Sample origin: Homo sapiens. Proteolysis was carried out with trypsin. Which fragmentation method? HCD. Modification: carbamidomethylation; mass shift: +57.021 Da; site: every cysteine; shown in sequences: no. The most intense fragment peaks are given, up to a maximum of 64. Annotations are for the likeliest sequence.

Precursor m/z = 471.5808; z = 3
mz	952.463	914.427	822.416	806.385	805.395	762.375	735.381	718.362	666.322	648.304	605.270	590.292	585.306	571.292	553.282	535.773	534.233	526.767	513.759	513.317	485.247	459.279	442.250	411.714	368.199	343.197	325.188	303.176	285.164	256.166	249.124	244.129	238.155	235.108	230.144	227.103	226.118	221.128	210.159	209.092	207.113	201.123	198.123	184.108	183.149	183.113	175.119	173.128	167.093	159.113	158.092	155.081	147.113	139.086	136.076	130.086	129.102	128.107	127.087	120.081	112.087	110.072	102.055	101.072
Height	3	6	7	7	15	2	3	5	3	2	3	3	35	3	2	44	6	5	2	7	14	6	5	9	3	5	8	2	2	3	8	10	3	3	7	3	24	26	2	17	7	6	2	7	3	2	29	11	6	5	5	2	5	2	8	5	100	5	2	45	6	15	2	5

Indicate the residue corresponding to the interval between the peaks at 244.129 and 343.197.
The spacing of 99.068 matches valine (V), whose residue mass is 99.068.

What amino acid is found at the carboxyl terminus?
Arginine [R].

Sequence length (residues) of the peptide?
12 amino acid residues.

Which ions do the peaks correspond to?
{"175.12": "y1", "459.28": "y4", "230.14": "y4²⁺", "368.20": "y6²⁺", "822.42": "y7", "411.71": "y7²⁺", "485.25": "y8²⁺", "535.77": "y9²⁺", "585.31": "y10²⁺", "244.13": "b2", "343.20": "b3", "158.09": "y1-NH3", "442.25": "y4-NH3", "571.29": "y5-NH3", "718.36": "y6-NH3", "805.40": "y7-NH3", "952.46": "y8-NH3", "526.77": "y9-H2O²⁺", "226.12": "b2-H2O", "227.10": "b2-NH3", "325.19": "b3-H2O", "173.13": "internal-VT-CO", "183.11": "internal-VT-H2O", "201.12": "internal-VT", "207.11": "internal-FS-CO", "221.13": "internal-TF-CO", "235.11": "internal-FS", "249.12": "internal-TF", "102.06": "E immonium", "112.09": "R-NH3 immonium", "120.08": "F immonium"}

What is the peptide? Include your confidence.
1. DKVTFSFEAGRR, near certain, 99%

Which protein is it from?
Docking protein 2 (DOK2, O60496), residues 205 to 216.

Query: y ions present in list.
y1, y4, y6, y7, y8, y9 and y10.

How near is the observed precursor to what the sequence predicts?
theoretical_mz=471.5809; error=-0.2 ppm.